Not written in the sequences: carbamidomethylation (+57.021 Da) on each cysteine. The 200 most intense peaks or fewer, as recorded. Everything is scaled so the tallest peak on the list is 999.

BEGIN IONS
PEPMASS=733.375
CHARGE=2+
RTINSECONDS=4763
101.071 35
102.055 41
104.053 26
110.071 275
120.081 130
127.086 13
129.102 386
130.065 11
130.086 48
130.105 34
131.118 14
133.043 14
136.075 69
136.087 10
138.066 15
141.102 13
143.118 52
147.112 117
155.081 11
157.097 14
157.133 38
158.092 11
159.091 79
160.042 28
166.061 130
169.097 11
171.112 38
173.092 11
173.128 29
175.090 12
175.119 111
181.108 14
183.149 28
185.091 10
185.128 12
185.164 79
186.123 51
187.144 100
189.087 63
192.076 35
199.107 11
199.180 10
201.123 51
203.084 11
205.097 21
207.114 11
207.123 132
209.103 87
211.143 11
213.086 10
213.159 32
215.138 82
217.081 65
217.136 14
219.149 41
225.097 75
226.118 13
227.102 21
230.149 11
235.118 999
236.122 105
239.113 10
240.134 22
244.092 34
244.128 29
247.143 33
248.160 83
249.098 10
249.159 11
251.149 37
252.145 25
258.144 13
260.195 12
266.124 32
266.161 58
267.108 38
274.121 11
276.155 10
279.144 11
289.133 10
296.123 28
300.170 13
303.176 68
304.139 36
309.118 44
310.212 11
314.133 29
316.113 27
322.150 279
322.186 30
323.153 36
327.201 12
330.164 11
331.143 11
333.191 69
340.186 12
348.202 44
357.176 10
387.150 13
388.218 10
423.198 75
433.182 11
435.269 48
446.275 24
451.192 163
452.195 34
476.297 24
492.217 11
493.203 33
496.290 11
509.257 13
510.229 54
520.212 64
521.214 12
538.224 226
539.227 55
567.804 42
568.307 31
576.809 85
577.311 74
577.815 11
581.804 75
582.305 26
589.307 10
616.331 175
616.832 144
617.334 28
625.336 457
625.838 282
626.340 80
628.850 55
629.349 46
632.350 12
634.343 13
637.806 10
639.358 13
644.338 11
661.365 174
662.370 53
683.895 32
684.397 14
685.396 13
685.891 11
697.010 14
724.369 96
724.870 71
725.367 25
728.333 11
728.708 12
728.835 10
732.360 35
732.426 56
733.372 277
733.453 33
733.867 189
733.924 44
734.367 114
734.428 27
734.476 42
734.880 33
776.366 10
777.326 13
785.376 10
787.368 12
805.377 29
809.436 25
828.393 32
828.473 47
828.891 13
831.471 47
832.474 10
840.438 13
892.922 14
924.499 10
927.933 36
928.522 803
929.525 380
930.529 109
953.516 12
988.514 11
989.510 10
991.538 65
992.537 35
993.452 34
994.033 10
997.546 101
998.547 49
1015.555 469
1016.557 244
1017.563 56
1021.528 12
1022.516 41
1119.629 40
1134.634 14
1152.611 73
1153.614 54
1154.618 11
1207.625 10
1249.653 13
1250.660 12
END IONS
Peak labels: 102.055 [immonium E]; 110.071 [immonium H]; 120.081 [immonium F]; 127.086 [internal PG-CO]; 143.118 [internal GI-CO]; 155.081 [internal PG]; 157.097 [internal SP-CO]; 158.092 [y1-NH3]; 171.112 [internal GI]; 175.119 [y1]; 183.149 [internal IP-CO]; 185.091 [internal SP]; 189.087 [a2]; 199.107 [internal EP-CO]; 207.123 [internal PH-CO]; 211.143 [internal IP]; 217.081 [b2]; 225.097 [internal HS]; 227.102 [internal EP]; 235.118 [internal PH]; 236.122 [internal PH isotope]; 296.123 [b3-H2O]; 304.139 [internal PHS-H2O]; 314.133 [b3]; 322.150 [internal PHS]; 322.186 [y2]; 323.153 [internal PHS isotope]; 340.186 [internal IPE]; 423.198 [a4]; 433.182 [b4-H2O]; 435.269 [y3]; 451.192 [b4]; 452.195 [b4 isotope]; 510.229 [a5]; 520.212 [b5-H2O]; 521.214 [b5-H2O isotope]; 538.224 [b5]; 539.227 [b5 isotope]; 567.804 [y10-H2O(2+)]; 568.307 [y10-H2O(2+) isotope]; 576.809 [y10(2+)]; 577.311 [y10(2+) isotope]; 577.815 [y10(2+) 2nd isotope]; 589.307 [internal PHSPGI]; 616.331 [y11-H2O(2+)]; 616.832 [y11-H2O(2+) isotope]; 617.334 [y11-H2O(2+) 2nd isotope]; 625.336 [y11(2+)]; 625.838 [y11(2+) isotope]; 626.340 [y11(2+) 2nd isotope]; 644.338 [y5-NH3]; 661.365 [y5]; 662.370 [y5 isotope]; 724.369 [p-H2O(2+)]; 724.870 [p-H2O(2+) isotope]; 725.367 [p-H2O(2+) 2nd isotope]; 733.372 [p(2+)]; 733.867 [p(2+) isotope]; 734.367 [p(2+) 2nd isotope]; 787.368 [b8-H2O]; 805.377 [b8]; 831.471 [y7]; 832.474 [y7 isotope]; 928.522 [y8]; 929.525 [y8 isotope]; 930.529 [y8 2nd isotope]; 997.546 [y9-H2O]; 998.547 [y9-H2O isotope]; 1015.555 [y9]; 1016.557 [y9 isotope]; 1017.563 [y9 2nd isotope]; 1152.611 [y10]; 1153.614 [y10 isotope]; 1154.618 [y10 2nd isotope]
Best candidate: SEPHSPGIPEIFR
How sure: near certain, 99%
PTMs: none; Protein: Zinc finger protein 280C (ZNF280C, Q8ND82); Organism: Homo sapiens; Measured neutral mass: 1464.735 Da; Order not fixed by the main ion series: S1-E2, G7-I8, P9-E10

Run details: Sample: Homo sapiens. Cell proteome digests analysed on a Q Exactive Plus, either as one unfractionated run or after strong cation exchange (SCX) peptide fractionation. Recorded for this sample: method: strong cation exchange fractionation; extract: strong cation exchange peptide fraction; fraction: SCX fraction X. Digest: trypsin. The fragments were produced by HCD.